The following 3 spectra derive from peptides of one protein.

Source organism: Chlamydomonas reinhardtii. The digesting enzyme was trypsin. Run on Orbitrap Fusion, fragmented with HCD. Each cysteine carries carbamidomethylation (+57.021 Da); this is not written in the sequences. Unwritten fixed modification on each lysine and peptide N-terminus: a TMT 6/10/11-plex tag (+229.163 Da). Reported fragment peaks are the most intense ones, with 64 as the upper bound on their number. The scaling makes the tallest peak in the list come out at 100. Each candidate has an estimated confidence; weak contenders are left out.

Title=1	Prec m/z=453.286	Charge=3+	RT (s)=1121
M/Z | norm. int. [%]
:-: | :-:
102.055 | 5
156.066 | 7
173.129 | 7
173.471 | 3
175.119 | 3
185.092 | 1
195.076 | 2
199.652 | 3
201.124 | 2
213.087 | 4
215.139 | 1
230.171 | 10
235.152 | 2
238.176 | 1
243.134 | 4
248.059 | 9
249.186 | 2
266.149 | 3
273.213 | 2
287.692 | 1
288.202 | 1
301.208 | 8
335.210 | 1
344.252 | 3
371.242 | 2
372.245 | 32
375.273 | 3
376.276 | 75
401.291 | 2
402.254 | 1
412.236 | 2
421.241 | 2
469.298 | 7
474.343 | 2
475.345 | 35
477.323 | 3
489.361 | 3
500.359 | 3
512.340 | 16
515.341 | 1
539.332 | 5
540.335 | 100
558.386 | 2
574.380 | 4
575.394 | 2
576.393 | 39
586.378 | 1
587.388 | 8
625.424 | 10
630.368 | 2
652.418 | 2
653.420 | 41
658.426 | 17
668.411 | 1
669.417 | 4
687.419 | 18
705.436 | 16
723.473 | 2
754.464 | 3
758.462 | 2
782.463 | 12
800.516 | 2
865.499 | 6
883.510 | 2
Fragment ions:
ion	m/z
b4	540.34
y1	376.28
b5	653.42
y3	576.39
y2	475.35
b2	372.25
y4-H2O	687.42
a4	512.34
y4	705.44
b6	782.46
a5	625.42
tag ion	230.17
b1	301.21
TV-CO internal	173.13
b3	469.30
b7-H2O	865.50
immonium E	102.06
LE internal	243.13
a2	344.25
a6	754.46
a1	273.21
b7	883.51
y5-H2O	800.52
TV internal	201.12
y3-H2O	558.39
LE-CO internal	215.14
y2++	238.18
Top candidate: AAPALETVK, probability 99%

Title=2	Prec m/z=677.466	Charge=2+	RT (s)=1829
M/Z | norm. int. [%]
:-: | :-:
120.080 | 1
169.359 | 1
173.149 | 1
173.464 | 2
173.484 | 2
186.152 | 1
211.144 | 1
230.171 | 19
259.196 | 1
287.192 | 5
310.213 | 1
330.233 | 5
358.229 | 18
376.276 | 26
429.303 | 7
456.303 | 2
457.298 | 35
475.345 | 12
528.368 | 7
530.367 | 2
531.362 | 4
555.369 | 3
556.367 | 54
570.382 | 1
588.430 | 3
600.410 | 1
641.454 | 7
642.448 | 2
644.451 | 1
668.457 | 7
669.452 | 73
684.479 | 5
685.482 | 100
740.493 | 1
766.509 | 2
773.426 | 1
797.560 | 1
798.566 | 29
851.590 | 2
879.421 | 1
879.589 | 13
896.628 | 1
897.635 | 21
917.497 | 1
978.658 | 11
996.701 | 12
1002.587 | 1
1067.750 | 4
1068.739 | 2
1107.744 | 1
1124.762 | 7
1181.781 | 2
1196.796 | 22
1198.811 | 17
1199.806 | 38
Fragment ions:
ion	m/z
y4	685.48
b5	669.45
b4	556.37
b3	457.30
y5	798.57
y1	376.28
y6	897.64
tag ion	230.17
b2	358.23
b7	879.59
y2	475.35
y7	996.70
b8	978.66
a3	429.30
p-H2O++	668.46
a4	528.37
a5	641.45
a2	330.23
b1	287.19
y8	1067.75
y3	588.43
b6	766.51
a7	851.59
VLP internal	310.21
LP internal	211.14
a1	259.20
Top candidate: GAVVLPLVK, probability 99%

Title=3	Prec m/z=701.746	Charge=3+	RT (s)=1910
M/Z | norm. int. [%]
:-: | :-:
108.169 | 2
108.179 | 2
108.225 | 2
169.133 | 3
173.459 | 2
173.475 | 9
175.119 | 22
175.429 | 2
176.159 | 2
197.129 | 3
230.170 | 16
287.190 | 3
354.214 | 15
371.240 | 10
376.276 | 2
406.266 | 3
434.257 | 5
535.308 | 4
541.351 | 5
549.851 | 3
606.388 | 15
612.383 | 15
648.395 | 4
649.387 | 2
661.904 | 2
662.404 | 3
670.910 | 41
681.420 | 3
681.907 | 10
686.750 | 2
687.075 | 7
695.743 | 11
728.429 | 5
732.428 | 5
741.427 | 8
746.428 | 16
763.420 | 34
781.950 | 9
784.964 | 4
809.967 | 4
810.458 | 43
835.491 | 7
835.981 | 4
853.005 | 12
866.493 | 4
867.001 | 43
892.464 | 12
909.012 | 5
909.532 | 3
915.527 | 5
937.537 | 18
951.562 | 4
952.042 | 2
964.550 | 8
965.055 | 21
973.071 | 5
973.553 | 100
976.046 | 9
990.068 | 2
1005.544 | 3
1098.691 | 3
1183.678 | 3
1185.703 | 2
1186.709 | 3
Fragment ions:
ion	m/z
b11++	810.46
b12++	867.00
y10++	670.91
b5	763.42
y1	175.12
b14++	965.06
b9++	746.43
tag ion	230.17
y3-NH3	354.21
y6	612.38
y9++	606.39
b6	892.46
p-H2O+++	695.74
b8++	681.91
y3	371.24
b10++	781.95
y7	741.43
y13++	835.49
b2	434.26
b13++	915.53
y11++	728.43
y5	541.35
b3	535.31
b4	648.40
y12++	784.96
b1	287.19
PV-CO internal	169.13
y8++	549.85
PV internal	197.13
y8	1098.69
y10-H2O++ iso1	662.40
b7	1005.54
a2	406.27
y10-H2O++	661.90
Top candidate: GFTLDELKEAGIPVR, probability 99%

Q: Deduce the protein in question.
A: 60S ribosomal protein L13 (CHLRE_14g630100v5, A8IUV7).

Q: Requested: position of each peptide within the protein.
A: GFTLDELKEAGIPVR (74-88), GAVVLPLVK (151-159), AAPALETVK (160-168).

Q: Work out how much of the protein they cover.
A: 15% of the sequence (33 out of 218 residues).